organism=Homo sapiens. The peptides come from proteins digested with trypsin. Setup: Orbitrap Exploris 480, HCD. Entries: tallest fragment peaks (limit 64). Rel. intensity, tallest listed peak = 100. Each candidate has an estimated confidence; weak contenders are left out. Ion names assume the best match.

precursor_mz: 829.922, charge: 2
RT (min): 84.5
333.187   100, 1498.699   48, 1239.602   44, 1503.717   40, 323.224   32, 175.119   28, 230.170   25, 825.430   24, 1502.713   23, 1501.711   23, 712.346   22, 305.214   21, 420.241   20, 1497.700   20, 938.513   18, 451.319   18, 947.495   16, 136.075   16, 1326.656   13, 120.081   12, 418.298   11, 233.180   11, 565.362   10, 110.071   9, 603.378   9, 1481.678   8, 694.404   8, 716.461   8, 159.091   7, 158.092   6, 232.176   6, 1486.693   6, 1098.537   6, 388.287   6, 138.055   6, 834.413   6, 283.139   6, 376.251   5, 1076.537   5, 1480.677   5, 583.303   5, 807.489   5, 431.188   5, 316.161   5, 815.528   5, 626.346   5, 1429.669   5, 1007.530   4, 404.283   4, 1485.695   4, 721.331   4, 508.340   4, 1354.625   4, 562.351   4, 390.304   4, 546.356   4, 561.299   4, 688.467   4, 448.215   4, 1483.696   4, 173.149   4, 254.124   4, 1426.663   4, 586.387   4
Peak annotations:
| m/z | ion |
|---|---|
| 175.119 | y1 +R |
| 333.187 | y3 +GT |
| 448.215 | y4 +D |
| 561.299 | y5 +L |
| 721.331 | y6 +C[Carbamidomethyl] |
| 834.413 | y7 +L |
| 947.495 | y8 +L |
| 1076.537 | y9 +E |
| 1239.602 | y10 +Y |
| 420.241 | b1 +[TMTpro]-D |
| 583.303 | b2 +Y |
| 712.346 | b3 +E |
| 825.430 | b4 +L |
| 938.513 | b5 +L |
| 1098.537 | b6 +C[Carbamidomethyl] |
| 1326.656 | b8 +LD |
| 158.092 | y1-NH3 |
| 316.161 | y3-NH3 |
| 431.188 | y4-NH3 |
| 136.075 | imm. Y |
| 305.214 | cleaved tag |
Possible identities: {"[TMTpro]-DYELLC[Carbamidomethyl]LDGTR": "99%"}
Modified residues: a TMTpro tag on the N-terminus and carbamidomethylation on C6
Monoisotopic mass: 1657.8306 Da
Explained intensity: 46%
Bond coverage: 9 of 10
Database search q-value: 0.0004
Source protein: Serotransferrin (TF, P02787)
Protein positions: 577-587
Observed mass: 1657.829 Da